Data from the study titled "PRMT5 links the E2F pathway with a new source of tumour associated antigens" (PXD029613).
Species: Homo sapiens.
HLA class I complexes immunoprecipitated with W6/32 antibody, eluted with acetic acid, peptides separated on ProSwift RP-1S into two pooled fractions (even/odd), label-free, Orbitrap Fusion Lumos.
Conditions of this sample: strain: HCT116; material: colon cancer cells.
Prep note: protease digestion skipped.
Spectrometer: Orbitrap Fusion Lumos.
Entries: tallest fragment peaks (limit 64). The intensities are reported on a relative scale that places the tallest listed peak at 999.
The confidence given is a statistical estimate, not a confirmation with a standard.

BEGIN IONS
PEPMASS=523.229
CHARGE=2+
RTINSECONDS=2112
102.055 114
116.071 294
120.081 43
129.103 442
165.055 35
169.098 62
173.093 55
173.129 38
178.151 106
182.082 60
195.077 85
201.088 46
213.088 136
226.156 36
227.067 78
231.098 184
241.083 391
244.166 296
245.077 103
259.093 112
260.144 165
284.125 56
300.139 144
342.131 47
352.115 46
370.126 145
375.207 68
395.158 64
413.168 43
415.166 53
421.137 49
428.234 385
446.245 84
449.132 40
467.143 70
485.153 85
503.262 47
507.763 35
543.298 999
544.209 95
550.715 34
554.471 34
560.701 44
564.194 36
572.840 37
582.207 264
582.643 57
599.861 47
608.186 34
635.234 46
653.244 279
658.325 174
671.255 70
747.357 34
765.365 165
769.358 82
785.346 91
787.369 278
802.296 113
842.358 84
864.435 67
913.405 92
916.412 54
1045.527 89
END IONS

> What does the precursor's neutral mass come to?
1044.443 Da = 2 × (m/z − 1.00728).

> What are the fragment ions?
a1 at 102.055, y1 at 116.071, int. PA at 169.098, int. DP at 213.088, y2-18 at 226.156, int. ED-18 at 227.067, a2 at 231.098, b2-18 at 241.083, y2 at 244.166, int. ED at 245.077, b2 at 259.093, int. MK at 260.144, int. DPA at 284.125, int. PAM at 300.139, int. EDP at 342.131, b3-18 at 370.126, y3 at 375.207, int. EDPA at 413.168, int. DPAM at 415.166, y4-18 at 428.234, y4 at 446.245, b4-18 at 485.153, y5 at 543.298, b5-18 at 582.207, b6-18 at 653.244, y6 at 658.325, b6 at 671.255, y7-18 at 769.358, y7 at 787.369, b7 at 802.296, y8 at 916.412

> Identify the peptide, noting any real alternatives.
EEEDPAMKP, firm, 99%

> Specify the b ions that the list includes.
b2, b6 and b7.

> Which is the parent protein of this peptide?
Tight junction protein 1 (TJP1, Q07157), residues 1253 to 1261.

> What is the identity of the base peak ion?
At m/z 543.298: y5, corresponding to the last 5 residues (PAMKP), charge 1+.

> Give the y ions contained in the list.
y1, y2, y3, y4, y5, y6, y7 and y8.